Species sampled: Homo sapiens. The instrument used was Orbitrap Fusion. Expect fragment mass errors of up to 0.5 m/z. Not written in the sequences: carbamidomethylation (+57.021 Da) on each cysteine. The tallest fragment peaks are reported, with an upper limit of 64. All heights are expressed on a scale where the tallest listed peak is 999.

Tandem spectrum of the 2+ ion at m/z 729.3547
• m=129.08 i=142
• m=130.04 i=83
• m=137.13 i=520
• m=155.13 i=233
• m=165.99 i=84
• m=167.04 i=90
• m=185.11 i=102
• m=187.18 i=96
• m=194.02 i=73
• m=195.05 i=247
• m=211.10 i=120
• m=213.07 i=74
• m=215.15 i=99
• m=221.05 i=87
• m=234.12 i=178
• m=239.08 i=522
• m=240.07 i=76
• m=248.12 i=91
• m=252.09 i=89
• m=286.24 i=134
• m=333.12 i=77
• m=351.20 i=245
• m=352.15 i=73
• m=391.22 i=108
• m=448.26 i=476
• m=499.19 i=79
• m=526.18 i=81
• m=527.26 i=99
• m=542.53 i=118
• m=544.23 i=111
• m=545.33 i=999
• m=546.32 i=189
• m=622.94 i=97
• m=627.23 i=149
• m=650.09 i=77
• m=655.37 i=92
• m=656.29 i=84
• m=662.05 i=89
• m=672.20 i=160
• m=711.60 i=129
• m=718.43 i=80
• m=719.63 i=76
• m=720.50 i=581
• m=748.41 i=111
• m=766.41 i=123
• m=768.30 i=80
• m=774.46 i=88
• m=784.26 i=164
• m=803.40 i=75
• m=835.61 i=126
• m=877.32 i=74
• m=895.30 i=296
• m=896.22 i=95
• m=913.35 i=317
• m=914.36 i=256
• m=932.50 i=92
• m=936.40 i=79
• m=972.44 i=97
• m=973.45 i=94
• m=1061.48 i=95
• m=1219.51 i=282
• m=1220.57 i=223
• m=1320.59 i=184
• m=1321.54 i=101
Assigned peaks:
155.13	y1 +K(+8)
351.20	y3 +PV
448.26	y4 +P
545.33	y5 +P
803.40	y7 +EE
932.50	y8 +E
1061.48	y9 +E
1219.51	y11 +SA
1320.59	y12 +T
239.08	b2 +HT
526.18	b5 +SAE
655.37	b6 +E
784.26	b7 +E
913.35	b8 +E
137.13	y1-H2O
333.12	y3-H2O
527.26	y5-H2O
221.05	b2-H2O
895.30	b8-H2O
211.10	a2
627.23	a6
720.50	prec-H2O++
352.15	y3 13C
546.32	y5 13C
896.22	b8-H2O 13C
1220.57	y11 13C
1321.54	y12 13C
Suggested sequence: HTSAEEEEPPPVK(+8) (confidence 0.99)
Modified residues: a heavy SILAC label on K13 | Chemical formula: C56[13C]6H96N14[15N]2O24 | Calculated monoisotopic mass: 1456.6925 Da | Bonds covered: 10 of 12 | Protein: Histone-lysine N-methyltransferase NSD3 (NSD3, Q9BZ95) | Protein's organism: Homo sapiens | Observed mass: 1456.695 Da